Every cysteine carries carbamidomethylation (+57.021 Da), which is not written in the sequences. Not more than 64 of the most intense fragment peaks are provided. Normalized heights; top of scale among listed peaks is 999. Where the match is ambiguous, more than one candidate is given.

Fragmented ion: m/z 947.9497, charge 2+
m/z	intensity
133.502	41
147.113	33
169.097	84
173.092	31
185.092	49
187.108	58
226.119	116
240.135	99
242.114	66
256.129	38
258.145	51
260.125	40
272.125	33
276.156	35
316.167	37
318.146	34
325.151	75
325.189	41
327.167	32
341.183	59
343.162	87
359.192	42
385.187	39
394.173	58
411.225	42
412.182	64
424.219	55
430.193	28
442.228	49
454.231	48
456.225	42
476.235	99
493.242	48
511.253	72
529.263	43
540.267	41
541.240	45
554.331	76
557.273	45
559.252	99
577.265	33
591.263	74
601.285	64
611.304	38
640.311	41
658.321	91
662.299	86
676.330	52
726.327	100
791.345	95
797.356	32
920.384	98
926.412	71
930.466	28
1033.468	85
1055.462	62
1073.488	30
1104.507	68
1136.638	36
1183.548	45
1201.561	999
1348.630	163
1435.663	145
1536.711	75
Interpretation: VSATTSFPALEEADAEEK
Confidence in the match: secure
Elemental formula: C81H127N19O33
Calculated mass: 1893.8844 Da
Mass error: +0.3 ppm
Explained intensity: 63%
Backbone bonds with an ion: 15 of 17
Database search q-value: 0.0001
Organism: Homo sapiens
Order taken from the database: V1-S2, A15-E16
Matched peaks: 147.113 y1, 276.156 y2, 476.235 y4, 591.263 y5, 662.299 y6, 791.345 y7, 920.384 y8, 1033.468 y9, 1104.507 y10, 1201.561 y11, 601.285 y11^2, 1348.630 y12, 1435.663 y13, 1536.711 y14, 187.108 b2, 258.145 b3, 359.192 b4, 1183.548 y11-H2O, 169.097 b2-H2O, 240.135 b3-H2O, 341.183 b4-H2O, 442.228 b5-H2O, 529.263 b6-H2O, 676.330 b7-H2O, 173.092 internal-AT, 242.114 internal-SAT-H2O, 260.125 internal-SAT, 316.167 internal-FPA, 411.225 internal-PALE, 540.267 internal-PALEE, 611.304 internal-PALEEA

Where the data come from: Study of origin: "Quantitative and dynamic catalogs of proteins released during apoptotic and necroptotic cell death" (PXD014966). Sample organism: Homo sapiens. Recorded for this sample: time: 7 h; method: label-free. For digestion, trypsin was used. Precursor fragmentation: HCD.